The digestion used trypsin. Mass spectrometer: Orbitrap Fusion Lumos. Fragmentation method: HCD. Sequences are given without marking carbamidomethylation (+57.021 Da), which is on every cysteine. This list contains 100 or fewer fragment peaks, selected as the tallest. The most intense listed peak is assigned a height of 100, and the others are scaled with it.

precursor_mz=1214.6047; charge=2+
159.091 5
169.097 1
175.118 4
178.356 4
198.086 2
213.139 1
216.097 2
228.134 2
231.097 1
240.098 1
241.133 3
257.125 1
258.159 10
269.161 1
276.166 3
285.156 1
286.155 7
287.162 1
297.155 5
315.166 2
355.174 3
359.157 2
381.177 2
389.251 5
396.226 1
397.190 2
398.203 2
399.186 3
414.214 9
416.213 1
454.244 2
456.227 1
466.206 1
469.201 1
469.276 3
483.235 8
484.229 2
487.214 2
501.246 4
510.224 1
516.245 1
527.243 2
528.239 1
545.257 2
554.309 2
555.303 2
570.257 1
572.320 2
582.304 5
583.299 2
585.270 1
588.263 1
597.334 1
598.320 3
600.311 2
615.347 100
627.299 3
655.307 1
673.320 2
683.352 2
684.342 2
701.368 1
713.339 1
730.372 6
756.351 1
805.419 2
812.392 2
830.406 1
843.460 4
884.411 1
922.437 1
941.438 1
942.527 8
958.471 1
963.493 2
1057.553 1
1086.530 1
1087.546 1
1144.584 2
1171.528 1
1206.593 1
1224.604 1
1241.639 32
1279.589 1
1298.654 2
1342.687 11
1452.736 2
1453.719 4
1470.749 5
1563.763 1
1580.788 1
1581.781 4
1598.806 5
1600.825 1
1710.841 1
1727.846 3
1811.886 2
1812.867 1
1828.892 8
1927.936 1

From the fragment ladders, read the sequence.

With m/z 1214.6047 and charge 2+, the precursor has a neutral mass of 2427.195 Da.

y ions, from the C-terminus, starting at water plus a proton (19.018):
y1 175.118: +156.100 = R
y2 276.166: +101.048 = T
y3 389.251: +113.085 = L/I
y5 615.347: +226.096 = a mass that would fit E + P
y6 730.372: +115.025 = D
y7 843.460: +113.088 = L/I
y8 942.527: +99.067 = V
y9 1057.553: +115.026 = D
y10 1144.584: +87.031 = S
y11 1241.639: +97.055 = P
y12 1342.687: +101.048 = T
y13 1470.749: +128.062 = Q
y14 1598.806: +128.057 = Q
y15 1727.846: +129.040 = E
y16 1828.892: +101.046 = T
How far from the last y ion to MH+? 599.31 = a stretch that the mass alone does not identify

b fragments, read from the N-terminus, starting with one proton (1.007):
b2 286.155: +285.148 = a mass that would fit E + R, or V + W
b3 414.214: +128.059 = Q
b4 501.246: +87.032 = S
b5 600.311: +99.065 = V
b6 701.368: +101.057 = T
b7 830.406: +129.038 = E
b8 958.471: +128.065 = Q
b9 1086.530: +128.059 = Q

Partial sequence: {285.148}QSVTEQQTPSDVLD{226.096}LTR. Any L could be I.

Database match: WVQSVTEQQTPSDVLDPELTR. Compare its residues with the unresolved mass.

- WV: calculated 285.148, observed 285.148
- PE: calculated 226.095, observed 226.096
Calculated mass 2427.192 Da; observed 2427.195 Da.

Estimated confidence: near certain
Fragment matches: immonium W = 159.091 | y(1) = 175.118 | int(QS-H2O) = 198.086 | int(QS) = 216.097 | int(VQ) = 228.134 | int(TE) = 231.097 | int(QQ) = 257.125 | a(2) = 258.159 | y(2) = 276.166 | b(2) = 286.155 | int(VQS-H2O) = 297.155 | int(VQS) = 315.166 | int(TEQ) = 359.157 | y(3) = 389.251 | b(3)-NH3 = 397.190 | int(PSDV) = 399.186 | b(3) = 414.214 | int(QSVT) = 416.213 | b(4)-H2O = 483.235 | int(TEQQ) = 487.214 | b(4) = 501.246 | a(5) = 572.320 | b(5)-H2O = 582.304 | y(5)-H2O = 597.334 | y(5)-NH3 = 598.320 | b(5) = 600.311 | y(5) = 615.347 | int(PSDVLD) = 627.299 | b(6)-H2O = 683.352 | b(6)-NH3 = 684.342 | b(6) = 701.368 | y(6) = 730.372 | b(7)-H2O = 812.392 | b(7) = 830.406 | y(7) = 843.460 | b(8)-NH3 = 941.438 | y(8) = 942.527 | b(8) = 958.471 | y(9) = 1057.553 | b(9) = 1086.530 | y(10) = 1144.584 | y(11)-NH3 = 1224.604 | y(11) = 1241.639 | y(12) = 1342.687 | y(13)-H2O = 1452.736 | y(13)-NH3 = 1453.719 | y(13) = 1470.749 | y(14)-H2O = 1580.788 | y(14)-NH3 = 1581.781 | y(14) = 1598.806 | y(15) = 1727.846 | y(16) = 1828.892